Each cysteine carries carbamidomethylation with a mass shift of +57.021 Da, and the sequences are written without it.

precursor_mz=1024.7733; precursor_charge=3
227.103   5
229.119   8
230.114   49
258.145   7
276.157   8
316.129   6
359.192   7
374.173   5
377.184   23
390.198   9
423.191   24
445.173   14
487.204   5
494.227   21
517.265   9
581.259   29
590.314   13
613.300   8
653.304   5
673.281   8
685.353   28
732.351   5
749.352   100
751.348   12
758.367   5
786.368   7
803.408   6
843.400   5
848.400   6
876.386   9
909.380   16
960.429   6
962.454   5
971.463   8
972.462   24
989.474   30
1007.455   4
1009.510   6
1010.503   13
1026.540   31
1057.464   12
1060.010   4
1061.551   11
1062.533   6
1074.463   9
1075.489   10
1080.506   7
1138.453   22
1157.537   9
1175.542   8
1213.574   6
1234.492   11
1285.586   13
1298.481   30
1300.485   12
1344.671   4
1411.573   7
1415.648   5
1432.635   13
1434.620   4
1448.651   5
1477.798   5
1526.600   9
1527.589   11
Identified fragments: 276.157 is y(2) | 423.191 is y(3) | 494.227 is y(4) | 581.259 is y(5) | 749.352 is y(7) | 909.380 is y(8) | 1138.453 is y(10) | 1298.481 is y(11) | 1411.573 is y(12) | 1526.600 is y(13) | 230.114 is b(2) | 377.184 is b(3) | 876.386 is b(7) | 989.474 is b(8) | 1175.542 is b(9) | 258.145 is y(2)-H2O | 359.192 is y(3)-CH4SO | 517.265 is y(5)-CH4SO | 685.353 is y(7)-CH4SO | 1234.492 is y(11)-CH4SO | 673.281 is b(6)-NH3 | 971.463 is b(8)-H2O | 972.462 is b(8)-NH3 | 1157.537 is b(9)-H2O | 1415.648 is b(11)-H2O | 848.400 is a(7) | 227.103 is int. PE | 229.119 is int. ID | 316.129 is int. WE | 374.173 is int. FPE | 445.173 is int. WEE | 487.204 is int. EEID | 613.300 is int. PESWL
Leading candidate: TQFPESWLWEEIDLCDNCPASAM[Oxidation]EK
How sure: high, 99%
Explained intensity: 68%
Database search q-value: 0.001
Measured neutral mass: 3071.298 Da
Order not fixed by the main ion series: T1-Q2, P4-W7, E10-I12, D16-N17, P19-A20, E24-K25

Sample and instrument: The biological source of the sample is Danio rerio. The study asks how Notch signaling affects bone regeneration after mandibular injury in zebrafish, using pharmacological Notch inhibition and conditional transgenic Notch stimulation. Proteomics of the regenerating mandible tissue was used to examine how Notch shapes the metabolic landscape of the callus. Experimental condition: material: regenerating mandible tissue. Protein digestion was performed with trypsin. Spectra were acquired on Q Exactive HF. Peaks come from MaxQuant's processed lists, in which most multiply charged fragments are given as 1+.